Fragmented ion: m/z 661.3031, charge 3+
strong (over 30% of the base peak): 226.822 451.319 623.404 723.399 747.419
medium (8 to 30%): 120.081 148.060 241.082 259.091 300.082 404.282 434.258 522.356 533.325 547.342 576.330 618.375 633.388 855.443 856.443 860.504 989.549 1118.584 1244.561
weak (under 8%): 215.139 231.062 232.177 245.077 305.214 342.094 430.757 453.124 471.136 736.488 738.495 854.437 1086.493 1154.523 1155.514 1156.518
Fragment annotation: {"148.060": "y1 +E", "434.258": "b1 +(tmtpro)-E", "547.342": "b2 +L", "618.375": "b3 +A", "747.419": "b4 +E", "860.504": "b5 +L", "989.549": "b6 +E", "1118.584": "b7 +E", "259.091": "y2-18", "305.214": "tag ion"}
First choice: (tmtpro)-ELAELEEVEEDDEE
Match confidence: 0.99
Modifications: a TMTpro tag on the N-terminus; Source protein: Translation initiation factor IF-3 (infC, Q6MMK9); Protein's organism: Bdellovibrio bacteriovorus; Order taken from the database: V8-E13

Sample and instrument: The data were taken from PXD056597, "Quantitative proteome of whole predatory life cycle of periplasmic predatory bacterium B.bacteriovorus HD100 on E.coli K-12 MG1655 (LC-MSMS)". This one is from Bdellovibrio bacteriovorus HD100. Conditions of this sample: strain: HD100 and K-12 MG1655; material: cell pellet; genotype: wild type; medium: Ca/HEPES buffer. The protein sample was treated with trypsin for digestion. MS instrument: Orbitrap Fusion Lumos.